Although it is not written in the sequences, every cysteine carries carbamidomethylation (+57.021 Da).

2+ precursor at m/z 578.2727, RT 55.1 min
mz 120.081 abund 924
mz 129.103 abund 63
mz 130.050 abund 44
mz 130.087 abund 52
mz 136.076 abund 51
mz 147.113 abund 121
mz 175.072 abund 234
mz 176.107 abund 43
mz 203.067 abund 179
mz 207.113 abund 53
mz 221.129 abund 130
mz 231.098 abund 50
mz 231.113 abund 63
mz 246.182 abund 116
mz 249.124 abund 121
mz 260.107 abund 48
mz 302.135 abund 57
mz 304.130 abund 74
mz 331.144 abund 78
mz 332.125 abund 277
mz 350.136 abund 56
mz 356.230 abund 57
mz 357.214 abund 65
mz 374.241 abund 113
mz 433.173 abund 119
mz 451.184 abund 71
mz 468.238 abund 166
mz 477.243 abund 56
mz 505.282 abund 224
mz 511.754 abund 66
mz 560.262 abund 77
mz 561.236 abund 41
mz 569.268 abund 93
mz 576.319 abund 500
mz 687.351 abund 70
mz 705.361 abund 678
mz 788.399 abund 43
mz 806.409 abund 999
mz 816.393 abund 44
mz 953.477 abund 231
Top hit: DSFTEAMQVK
Conf.: very strong, 99%
Molecular formula: C49H78N12O18S
Calculated monoisotopic mass: 1154.5278 Da
Bonds covered: 8 of 9
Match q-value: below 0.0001
Taxon: Cricetulus griseus
Neutral mass: 1154.531 Da
Stretches of unproven order: D1-S2
Ions assigned: F immonium 120.08, y1-18 129.10, y1-17 130.09, y1 147.11, a2 175.07, b2 203.07, internal-FT-28 221.13, internal-TE 231.10, internal-FT-18 231.11, y2 246.18, internal-FT 249.12, internal-MQ 260.11, internal-TEA 302.14, internal-AMQ 331.14, b3-18 332.13, b3 350.14, y3-18 356.23, y3-17 357.21, y3 374.24, b4-18 433.17, b4 451.18, y8-18^2+ 468.24, y8^2+ 477.24, y4 505.28, y9-18^2+ 511.75, parent-18^2+ 569.27, y5 576.32, y6-18 687.35, y6 705.36, y7-18 788.40, y7 806.41, y8 953.48

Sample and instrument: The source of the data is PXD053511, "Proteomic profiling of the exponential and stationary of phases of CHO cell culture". Organism(s): Cricetulus griseus. Cells treated briefly with cycloheximide, pelleted, RIPA lysis with sonication, semi-automated SP3 tryptic digestion; nano-LC C18 (50 cm PepMap) 140 min gradient, Orbitrap Eclipse positive-mode DDA with HCD, Orbitrap MS2. Enzyme used for proteolysis: trypsin. Fragment spectra were generated by HCD and measured on Orbitrap Eclipse.